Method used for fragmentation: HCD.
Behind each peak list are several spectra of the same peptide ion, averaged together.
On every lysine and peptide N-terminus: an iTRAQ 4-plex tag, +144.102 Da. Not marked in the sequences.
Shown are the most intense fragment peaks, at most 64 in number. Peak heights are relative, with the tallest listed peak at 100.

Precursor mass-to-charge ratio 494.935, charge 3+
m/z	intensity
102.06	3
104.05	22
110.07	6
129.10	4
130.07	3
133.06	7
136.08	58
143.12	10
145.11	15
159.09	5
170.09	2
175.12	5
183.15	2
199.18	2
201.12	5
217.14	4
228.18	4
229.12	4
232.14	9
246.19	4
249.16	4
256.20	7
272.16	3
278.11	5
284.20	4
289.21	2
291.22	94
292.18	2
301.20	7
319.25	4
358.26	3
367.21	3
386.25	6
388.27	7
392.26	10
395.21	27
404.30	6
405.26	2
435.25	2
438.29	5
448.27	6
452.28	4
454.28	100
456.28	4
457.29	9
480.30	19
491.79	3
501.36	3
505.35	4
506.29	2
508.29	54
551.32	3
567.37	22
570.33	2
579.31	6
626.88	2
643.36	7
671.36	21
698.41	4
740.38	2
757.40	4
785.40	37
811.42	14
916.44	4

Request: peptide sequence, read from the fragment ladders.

From precursor m/z 494.935 and charge 3+, the neutral mass comes to 1481.783 Da.

The y ions, taken from the C-terminus, build up from water plus a proton (19.018):
y1 291.22: +272.20 = K(+144.10)
y2 454.28: +163.06 = Y
y3 567.37: +113.09 = L/I
y4 698.41: +131.04 = M
From the final y ion to the whole peptide (MH+): 784.38 = an unassigned stretch

b series read N-terminus first; origin at a proton (1.007):
b1 232.14: +231.13 = S with the terminal +144.10
b2 395.21: +163.07 = Y
b3 508.29: +113.08 = L/I
b4 671.36: +163.07 = Y
b5 785.40: +114.04 = N
b6 916.44: +131.04 = M
Final b -> MH+ less water: 548.34 = an unassigned stretch

The matched peptide is SYLYNMLYK, calculated mass 1481.783 Da. The mass differences alone cannot distinguish L from I.

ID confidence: very high, 99%
Peak annotations:
291.22  y1
454.28  y2
567.37  y3
698.41  y4
232.14  b1
395.21  b2
508.29  b3
671.36  b4
785.40  b5
916.44  b6
367.21  a2
480.30  a3
643.36  a4
757.40  a5
278.11  int. YN
104.05  M immonium
136.08  Y immonium
145.11  intact tag